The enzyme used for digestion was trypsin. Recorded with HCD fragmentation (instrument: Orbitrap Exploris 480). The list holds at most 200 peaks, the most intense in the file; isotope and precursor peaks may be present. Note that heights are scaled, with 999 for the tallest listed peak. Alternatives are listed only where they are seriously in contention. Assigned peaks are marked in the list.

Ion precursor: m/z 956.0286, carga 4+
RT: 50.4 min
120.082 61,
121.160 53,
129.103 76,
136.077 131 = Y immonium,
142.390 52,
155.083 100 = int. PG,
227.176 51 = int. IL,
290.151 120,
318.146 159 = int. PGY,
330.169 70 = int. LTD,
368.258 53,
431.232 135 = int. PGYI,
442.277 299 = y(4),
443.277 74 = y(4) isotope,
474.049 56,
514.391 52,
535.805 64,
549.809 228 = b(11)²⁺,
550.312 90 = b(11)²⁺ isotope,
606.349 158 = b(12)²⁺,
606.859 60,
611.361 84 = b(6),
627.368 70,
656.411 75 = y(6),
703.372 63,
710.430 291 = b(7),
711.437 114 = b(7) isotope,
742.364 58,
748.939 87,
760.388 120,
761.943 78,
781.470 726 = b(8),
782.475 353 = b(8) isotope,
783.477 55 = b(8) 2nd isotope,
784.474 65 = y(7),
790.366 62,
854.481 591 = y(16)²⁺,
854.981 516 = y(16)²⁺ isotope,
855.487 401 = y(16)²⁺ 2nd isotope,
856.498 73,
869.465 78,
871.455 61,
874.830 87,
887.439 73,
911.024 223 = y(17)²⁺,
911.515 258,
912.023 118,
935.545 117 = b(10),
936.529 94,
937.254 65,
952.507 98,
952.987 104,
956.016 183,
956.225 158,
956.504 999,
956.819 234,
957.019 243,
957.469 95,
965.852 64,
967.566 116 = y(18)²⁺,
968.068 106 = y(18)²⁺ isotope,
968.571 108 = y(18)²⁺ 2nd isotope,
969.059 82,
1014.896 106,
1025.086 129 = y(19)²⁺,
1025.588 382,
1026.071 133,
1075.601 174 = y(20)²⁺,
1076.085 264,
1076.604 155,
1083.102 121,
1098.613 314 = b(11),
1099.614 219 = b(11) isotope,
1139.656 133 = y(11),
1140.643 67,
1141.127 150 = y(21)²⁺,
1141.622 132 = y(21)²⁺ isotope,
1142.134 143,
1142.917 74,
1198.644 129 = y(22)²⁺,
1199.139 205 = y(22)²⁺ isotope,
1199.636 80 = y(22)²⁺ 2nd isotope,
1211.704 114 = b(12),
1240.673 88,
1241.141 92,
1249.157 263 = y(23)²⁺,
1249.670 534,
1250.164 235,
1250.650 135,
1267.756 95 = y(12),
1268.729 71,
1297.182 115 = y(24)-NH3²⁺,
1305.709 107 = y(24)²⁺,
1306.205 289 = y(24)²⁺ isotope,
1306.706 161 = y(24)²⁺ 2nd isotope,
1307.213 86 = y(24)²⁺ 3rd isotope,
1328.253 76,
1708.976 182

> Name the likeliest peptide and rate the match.
GIRVNAVAPGYILTDMTDILPDEVKNGIAQTIPLGR
Reliability: almost certain

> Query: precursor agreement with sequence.
Referenced to the computed m/z of 956.0212, the error is +7.7 ppm.